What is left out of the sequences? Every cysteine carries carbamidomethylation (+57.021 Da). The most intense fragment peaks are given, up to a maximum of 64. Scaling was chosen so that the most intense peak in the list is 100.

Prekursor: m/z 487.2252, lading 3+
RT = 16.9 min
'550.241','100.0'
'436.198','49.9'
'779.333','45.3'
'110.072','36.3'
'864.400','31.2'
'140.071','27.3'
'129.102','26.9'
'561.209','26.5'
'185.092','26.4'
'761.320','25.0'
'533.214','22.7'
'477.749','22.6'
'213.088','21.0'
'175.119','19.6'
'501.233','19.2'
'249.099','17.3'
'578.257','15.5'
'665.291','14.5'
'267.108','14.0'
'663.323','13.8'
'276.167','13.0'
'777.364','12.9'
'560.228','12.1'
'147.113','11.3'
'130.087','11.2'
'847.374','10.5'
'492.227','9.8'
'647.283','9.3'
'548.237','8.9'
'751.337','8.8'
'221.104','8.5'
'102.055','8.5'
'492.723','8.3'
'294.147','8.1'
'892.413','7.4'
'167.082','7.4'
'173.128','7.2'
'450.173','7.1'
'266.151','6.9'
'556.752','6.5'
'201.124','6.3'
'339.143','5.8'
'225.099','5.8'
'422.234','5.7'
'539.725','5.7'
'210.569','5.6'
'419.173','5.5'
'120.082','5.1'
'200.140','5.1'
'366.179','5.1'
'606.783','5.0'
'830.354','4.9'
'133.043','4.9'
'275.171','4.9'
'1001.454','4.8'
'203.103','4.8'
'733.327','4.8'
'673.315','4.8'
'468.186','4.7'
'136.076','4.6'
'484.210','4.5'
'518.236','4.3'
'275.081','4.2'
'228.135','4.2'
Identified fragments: 175.12 is y1, 276.17 is y2, 436.20 is y3, 550.24 is y4, 663.32 is y5, 777.36 is y6, 864.40 is y7, 1001.45 is y8, 501.23 is y8^2, 419.17 is y3-NH3, 533.21 is y4-NH3, 267.11 is y4-NH3^2, 847.37 is y7-NH3, 492.23 is y8-H2O^2, 492.72 is y8-NH3^2, 556.75 is y9-H2O^2, 213.09 is b2-H2O, 578.26 is b5-H2O, 665.29 is b6-H2O, 779.33 is b7-H2O, 892.41 is b8-H2O, 102.06 is a1, 203.10 is a2, 173.13 is TV-CO internal, 200.14 is NI-CO internal, 201.12 is TV internal, 225.10 is HS internal, 228.14 is NI internal, 275.08 is NC internal, 339.14 is HSN internal, 366.18 is VEH internal, 468.19 is EHSN internal, 110.07 is imm(H), 133.04 is imm(C(cam))
Peptide candidates:
- ETVEHSNINCTR (prob. 99%)
Molecular formula: C57H94N20O23S
Calculated mass: 1458.6521 Da
Error: +1.1 ppm
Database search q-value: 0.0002
From protein: Glycoside hydrolase, family 4 (CD630_25090, Q182J3)
Measured neutral mass: 1458.654 Da
Order not shown by the fragments: E1-E4

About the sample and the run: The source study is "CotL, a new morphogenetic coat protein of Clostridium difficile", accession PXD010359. The sample material stems from Clostridioides difficile 630. Recorded for this sample: strain: 630; material: spores; extract: total spore proteins, urea 8 M. Proteins were subjected to digestion with trypsin. Run on Q Exactive HF, fragmented with HCD.